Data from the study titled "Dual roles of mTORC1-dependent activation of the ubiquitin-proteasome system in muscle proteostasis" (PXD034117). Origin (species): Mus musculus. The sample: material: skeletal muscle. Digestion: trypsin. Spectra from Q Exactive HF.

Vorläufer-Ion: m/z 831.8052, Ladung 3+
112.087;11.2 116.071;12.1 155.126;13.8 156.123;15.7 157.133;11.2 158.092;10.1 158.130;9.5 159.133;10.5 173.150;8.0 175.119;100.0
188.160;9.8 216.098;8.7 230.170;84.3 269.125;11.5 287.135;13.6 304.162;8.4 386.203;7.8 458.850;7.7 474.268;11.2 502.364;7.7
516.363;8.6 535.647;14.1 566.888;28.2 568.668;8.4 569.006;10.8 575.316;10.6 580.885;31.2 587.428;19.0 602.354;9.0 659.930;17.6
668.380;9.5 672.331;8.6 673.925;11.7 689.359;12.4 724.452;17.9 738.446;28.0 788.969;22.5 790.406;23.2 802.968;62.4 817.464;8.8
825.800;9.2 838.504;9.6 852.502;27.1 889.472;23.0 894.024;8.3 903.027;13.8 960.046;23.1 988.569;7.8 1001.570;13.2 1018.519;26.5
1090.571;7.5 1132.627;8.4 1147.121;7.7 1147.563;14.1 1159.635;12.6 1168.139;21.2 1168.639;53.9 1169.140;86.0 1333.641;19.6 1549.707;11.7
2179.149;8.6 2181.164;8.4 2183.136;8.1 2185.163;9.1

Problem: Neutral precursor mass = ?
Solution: The expression (m/z − 1.00728) × 3 evaluates to 2492.394 Da.

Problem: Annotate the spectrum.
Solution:
175.12 → y1 +R
304.16 → y2 +E
474.27 → y4 +AV
575.32 → y5 +T
689.36 → y6 +N
790.41 → y7 +T
889.47 → y8 +V
1018.52 → y9 +E
1147.56 → y10 +E
1333.64 → y11 +W
1549.71 → y13 +SE
587.43 → b1 +(+229.16)-K(+229.16)
516.36 → b3++ +K(+229.16)S
580.89 → b4++ +E
673.93 → b5++ +W
738.45 → b6++ +E
802.97 → b7++ +E
852.50 → b8++ +V
903.03 → b9++ +T
960.05 → b10++ +N
158.09 → y1-NH3
287.14 → y2-NH3
386.20 → y3-NH3
672.33 → y6-NH3
894.02 → b9-H2O++
1001.57 → b11-H2O++
825.80 → prec-H2O+++
216.10 → internal-TN
112.09 → Imm-R-NH3
230.17 → tag ion

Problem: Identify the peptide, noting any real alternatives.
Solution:
- (+229.16)-K(+229.16)K(+229.16)SEWEEVTNTAVER (99%)

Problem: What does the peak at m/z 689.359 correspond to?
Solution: Ion y6 is the peak at m/z 689.359: the last 6 residues (NTAVER), charge 1+.